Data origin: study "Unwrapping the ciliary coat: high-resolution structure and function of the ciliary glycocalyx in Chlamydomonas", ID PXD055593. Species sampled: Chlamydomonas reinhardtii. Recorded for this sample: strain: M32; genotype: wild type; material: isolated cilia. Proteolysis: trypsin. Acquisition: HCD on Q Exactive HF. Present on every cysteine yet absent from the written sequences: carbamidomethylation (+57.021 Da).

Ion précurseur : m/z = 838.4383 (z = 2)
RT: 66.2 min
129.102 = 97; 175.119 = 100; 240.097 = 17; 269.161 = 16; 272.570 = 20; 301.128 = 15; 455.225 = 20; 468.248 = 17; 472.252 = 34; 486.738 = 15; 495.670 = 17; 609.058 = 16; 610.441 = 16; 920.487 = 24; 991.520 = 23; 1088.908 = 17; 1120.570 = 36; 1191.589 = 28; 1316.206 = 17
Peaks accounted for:
y1 175.119
y4 472.252
y8 920.487
y9 991.520
y10 1120.570
y11 1191.589
y4-17 455.225
b4-17 468.248
Likeliest peptide: KVEQAEAATLYPAER
Estimated confidence: 90%
Could also be: none
Mods: none
Calculated mass: 1674.8577 Da
Mass error: +2.6 ppm
Share of listed intensity explained: 52%
Cleavages seen: 6 of 14
Protein: Cilia- and flagella-associated protein 43 (CHLRE_08g374700v5, A0A2K3DHL8)
Species: Chlamydomonas reinhardtii
Measured neutral mass: 1674.862 Da
Order taken from the database: K1-Q4, A8-Y11, P12-E14